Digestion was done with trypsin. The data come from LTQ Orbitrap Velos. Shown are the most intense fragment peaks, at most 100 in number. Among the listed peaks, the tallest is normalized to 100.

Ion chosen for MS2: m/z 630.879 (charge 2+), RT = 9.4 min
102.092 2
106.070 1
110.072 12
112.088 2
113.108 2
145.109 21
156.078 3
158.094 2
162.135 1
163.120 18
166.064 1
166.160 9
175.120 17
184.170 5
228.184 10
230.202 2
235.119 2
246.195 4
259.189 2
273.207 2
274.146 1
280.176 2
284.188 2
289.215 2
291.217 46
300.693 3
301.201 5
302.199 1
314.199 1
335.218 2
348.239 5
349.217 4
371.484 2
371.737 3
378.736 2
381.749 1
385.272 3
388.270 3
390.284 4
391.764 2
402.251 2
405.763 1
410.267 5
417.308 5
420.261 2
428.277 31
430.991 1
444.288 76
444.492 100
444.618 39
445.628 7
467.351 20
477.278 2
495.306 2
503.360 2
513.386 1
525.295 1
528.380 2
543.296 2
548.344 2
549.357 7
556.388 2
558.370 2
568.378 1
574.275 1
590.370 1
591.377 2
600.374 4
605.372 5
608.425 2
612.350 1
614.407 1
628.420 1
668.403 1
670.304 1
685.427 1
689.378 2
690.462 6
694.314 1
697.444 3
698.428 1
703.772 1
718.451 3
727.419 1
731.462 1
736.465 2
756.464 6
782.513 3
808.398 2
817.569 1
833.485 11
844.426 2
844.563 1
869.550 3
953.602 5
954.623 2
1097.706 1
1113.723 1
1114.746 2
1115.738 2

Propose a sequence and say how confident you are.
[+144.1021]-K[+144.1021]MGIDHK[+144.1021]
Chance of being right: 0.99

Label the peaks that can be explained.
m/z 110.072: Imm-H
m/z 145.109: cleaved tag
m/z 273.207: y1-H2O
m/z 291.217: y1
m/z 410.267: y2-H2O
m/z 417.308: b1
m/z 428.277: y2
m/z 525.295: y3-H2O
m/z 543.296: y3
m/z 548.344: b2
m/z 605.372: b3
m/z 690.462: a4
m/z 718.451: b4
m/z 833.485: b5

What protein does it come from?
RNA-splicing ligase RtcB homolog (RTCB, Q9Y3I0), residues 245 to 251.

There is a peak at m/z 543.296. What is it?
mz=543.296; ion=y3; description=the last 3 residues (DHK), charge 1+

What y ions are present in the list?
y1, y2 and y3.